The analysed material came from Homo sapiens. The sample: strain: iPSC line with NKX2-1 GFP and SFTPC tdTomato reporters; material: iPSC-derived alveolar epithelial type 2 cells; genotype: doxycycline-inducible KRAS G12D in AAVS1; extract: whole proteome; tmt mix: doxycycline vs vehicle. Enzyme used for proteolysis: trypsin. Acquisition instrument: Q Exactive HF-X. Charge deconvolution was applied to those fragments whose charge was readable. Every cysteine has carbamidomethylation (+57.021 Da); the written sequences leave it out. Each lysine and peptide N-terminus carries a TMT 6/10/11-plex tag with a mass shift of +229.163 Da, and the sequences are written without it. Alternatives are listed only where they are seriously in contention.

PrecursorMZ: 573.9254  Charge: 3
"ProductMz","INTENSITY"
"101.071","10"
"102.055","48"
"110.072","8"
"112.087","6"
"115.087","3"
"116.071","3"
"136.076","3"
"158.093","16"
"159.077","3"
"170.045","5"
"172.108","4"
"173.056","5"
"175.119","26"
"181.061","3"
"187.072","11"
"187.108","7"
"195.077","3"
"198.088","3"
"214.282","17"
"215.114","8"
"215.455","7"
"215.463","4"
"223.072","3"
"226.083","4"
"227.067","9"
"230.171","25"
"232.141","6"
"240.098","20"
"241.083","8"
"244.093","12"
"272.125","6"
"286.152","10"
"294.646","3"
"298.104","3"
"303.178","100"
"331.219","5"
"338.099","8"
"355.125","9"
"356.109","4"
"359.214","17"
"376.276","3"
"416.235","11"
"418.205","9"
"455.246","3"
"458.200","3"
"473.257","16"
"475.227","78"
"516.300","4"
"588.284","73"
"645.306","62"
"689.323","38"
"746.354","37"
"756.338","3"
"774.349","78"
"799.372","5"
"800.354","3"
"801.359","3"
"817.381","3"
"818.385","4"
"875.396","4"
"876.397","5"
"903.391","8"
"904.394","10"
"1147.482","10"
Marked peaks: 175.119 -> y1 +R | 232.141 -> y2 +G | 303.178 -> y3 +A | 418.205 -> y4 +D | 475.227 -> y5 +G | 689.323 -> y7 +DV | 817.381 -> y8 +Q | 359.214 -> b1 +E | 416.235 -> b2 +G | 473.257 -> b3 +G | 588.284 -> b4 +D | 645.306 -> b5 +G | 774.349 -> b6 +E | 903.391 -> b7 +E | 158.093 -> y1-17 | 215.114 -> y2-17 | 286.152 -> y3-17 | 458.200 -> y5-17 | 799.372 -> y8-18 | 800.354 -> y8-17 | 455.246 -> b3-18 | 756.338 -> b6-18 | 331.219 -> a1 | 746.354 -> a6 | 875.396 -> a7 | 159.077 -> int. GE-28 | 173.056 -> int. GD | 187.072 -> int. GE | 244.093 -> int. QD | 272.125 -> int. DVG | 101.071 -> Q immonium | 102.055 -> E immonium | 112.087 -> R-17 immonium | 230.171 -> intact tag | 904.394 -> b7 iso1
First choice: EGGDGEEQDVGDAGR
Certainty: firm, 99%
Modifications: only the fixed ones
Elemental formula: C64[13C]4H107N20[15N]O31
Explained intensity: 82%
Neutral mass: 1718.754 Da
Order taken from the database: D9-V10